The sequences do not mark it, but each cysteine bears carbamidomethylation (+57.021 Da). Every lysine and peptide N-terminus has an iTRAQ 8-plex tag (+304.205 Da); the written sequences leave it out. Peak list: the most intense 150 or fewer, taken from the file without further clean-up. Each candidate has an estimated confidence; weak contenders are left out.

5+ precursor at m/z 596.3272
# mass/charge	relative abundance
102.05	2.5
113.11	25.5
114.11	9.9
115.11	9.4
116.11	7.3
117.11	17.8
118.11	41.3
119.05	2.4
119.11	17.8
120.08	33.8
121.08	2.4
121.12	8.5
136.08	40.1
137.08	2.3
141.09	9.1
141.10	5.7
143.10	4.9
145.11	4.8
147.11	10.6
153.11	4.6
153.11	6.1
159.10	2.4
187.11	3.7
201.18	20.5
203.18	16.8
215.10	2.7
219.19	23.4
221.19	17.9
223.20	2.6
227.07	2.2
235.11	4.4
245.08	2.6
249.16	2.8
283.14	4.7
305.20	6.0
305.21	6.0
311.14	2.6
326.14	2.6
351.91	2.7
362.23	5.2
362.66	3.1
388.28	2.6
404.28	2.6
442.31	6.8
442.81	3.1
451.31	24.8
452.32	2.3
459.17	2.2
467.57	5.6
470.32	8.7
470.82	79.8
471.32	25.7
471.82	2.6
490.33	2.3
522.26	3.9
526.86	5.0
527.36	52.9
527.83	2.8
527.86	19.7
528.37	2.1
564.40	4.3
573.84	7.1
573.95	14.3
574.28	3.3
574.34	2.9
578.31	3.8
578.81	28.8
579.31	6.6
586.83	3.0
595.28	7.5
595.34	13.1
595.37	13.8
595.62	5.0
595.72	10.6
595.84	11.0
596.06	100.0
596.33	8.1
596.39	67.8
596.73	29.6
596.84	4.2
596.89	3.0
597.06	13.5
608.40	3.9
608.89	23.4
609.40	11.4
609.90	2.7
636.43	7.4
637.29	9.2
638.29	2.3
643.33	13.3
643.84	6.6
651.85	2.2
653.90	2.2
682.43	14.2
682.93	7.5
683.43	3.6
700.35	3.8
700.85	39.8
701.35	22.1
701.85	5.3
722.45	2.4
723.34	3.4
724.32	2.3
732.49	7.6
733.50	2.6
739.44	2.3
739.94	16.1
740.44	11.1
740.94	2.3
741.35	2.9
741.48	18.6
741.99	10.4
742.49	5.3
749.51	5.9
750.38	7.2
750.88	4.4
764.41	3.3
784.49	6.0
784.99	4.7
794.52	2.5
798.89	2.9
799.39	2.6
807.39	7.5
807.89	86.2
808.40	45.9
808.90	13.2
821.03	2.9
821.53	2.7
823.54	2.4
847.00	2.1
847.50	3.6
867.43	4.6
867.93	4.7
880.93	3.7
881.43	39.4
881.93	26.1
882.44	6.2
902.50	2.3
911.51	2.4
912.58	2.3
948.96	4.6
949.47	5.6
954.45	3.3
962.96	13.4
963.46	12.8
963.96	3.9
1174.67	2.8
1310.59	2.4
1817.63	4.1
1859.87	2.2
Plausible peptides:
1. GCDSKEDVDFYLGKK [99%]
Modifications: only the fixed ones | Formula: C104[13C]28H213N31[15N]4O39S
Ions assigned:
102.05,Imm-E
113.11,tag reporter
114.11,tag reporter
115.11,tag reporter
116.11,tag reporter
117.11,tag reporter
118.11,tag reporter
119.11,tag reporter
121.12,tag reporter
136.08,Imm-Y
137.08,Imm-Y M+1
187.11,internal DV-CO
215.10,internal DV
227.07,internal ED-H2O
245.08,internal ED
283.14,internal FY-CO
305.21,intact tag
311.14,internal FY
351.91,y4+++
362.23,b1
442.31,y2++
442.81,y2++ M+1
451.31,y1
452.32,y1 M+1
459.17,internal EDVD
470.82,y3++
471.32,y3++ M+1
471.82,y3++ M+2
490.33,internal GK
522.26,b2
527.36,y4++
527.86,y4++ M+1
528.37,y4++ M+2
578.81,b5++
579.31,b5++ M+1
596.33,precursor^5
608.89,y5++
609.40,y5++ M+1
609.90,y5++ M+2
637.29,b3
638.29,b3 M+1
643.33,b6++
643.84,b6++ M+1
682.43,y6++
682.93,y6++ M+1
683.43,y6++ M+2
700.85,b7++
701.35,b7++ M+1
701.85,b7++ M+2
724.32,b4
739.94,y7++
740.44,y7++ M+1
740.94,y7++ M+2
750.38,b8++
750.88,b8++ M+1
764.41,internal DSKE
798.89,b9-H2O++
799.39,b9-H2O++ M+1
807.89,b9++
808.40,b9++ M+1
808.90,b9++ M+2
847.00,y9++
847.50,y9++ M+1
881.43,b10++
881.93,b10++ M+1
882.44,b10++ M+2
902.50,y10-H2O++
911.51,y10++
954.45,b11-NH3++
962.96,b11++
963.46,b11++ M+1
963.96,b11++ M+2

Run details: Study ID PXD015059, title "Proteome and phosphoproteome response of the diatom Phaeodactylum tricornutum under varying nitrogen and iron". Sample from Phaeodactylum tricornutum. Acquisition was done on LTQ Orbitrap Velos.